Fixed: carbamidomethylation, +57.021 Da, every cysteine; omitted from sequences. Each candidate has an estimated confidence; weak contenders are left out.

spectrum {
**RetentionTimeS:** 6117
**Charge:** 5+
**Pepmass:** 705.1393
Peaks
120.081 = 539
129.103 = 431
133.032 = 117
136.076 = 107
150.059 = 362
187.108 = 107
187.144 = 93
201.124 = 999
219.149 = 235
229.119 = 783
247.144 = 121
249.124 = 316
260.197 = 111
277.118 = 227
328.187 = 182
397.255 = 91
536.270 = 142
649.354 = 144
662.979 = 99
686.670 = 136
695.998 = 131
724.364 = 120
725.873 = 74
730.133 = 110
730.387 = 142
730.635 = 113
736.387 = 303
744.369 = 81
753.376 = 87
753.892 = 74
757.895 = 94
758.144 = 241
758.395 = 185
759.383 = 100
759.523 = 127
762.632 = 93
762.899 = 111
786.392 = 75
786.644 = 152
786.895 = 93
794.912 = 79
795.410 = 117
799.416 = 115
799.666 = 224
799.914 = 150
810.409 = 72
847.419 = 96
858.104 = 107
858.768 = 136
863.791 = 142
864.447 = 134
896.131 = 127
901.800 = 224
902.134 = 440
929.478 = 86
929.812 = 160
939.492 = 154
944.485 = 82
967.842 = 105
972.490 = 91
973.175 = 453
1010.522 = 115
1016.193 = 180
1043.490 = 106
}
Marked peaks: 120.081 imm. F | 150.059 y1 | 187.108 a2 | 249.124 y2 | 536.270 y4 | 649.354 y5 | 662.979 b17 3+ | 695.998 b18 3+ | 736.387 y6 | 847.419 y7-NH3 | 864.447 y7 | 1043.490 b18 2+
Suggested sequence: DVKFFENRAN(+0.98)GQSKGFCVISLGSDQSIRMVM (70%); alternatively DVKFFEN(+0.98)RANGQSKGFCVISLGSDQSIRMVM (10%); alternatively anything else (20%)
Too few site-determining ions to place the modification firmly.
Neutral mass: 3520.660 Da

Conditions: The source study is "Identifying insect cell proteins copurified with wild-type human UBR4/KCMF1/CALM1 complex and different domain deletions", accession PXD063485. Sample organism: Trichoplusia ni. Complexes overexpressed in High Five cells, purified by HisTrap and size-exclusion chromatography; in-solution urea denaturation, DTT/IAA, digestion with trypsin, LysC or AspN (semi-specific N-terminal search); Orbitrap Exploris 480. Recorded for this sample: strain: High Five cells; material: purified recombinant human UBR4/KCMF1/CALM1 complex with copurified insect proteins; extract: HisTrap affinity and size-exclusion purification. The digest was prepared with Asp-N. MS/MS on Orbitrap Exploris 480, fragmentation by HCD.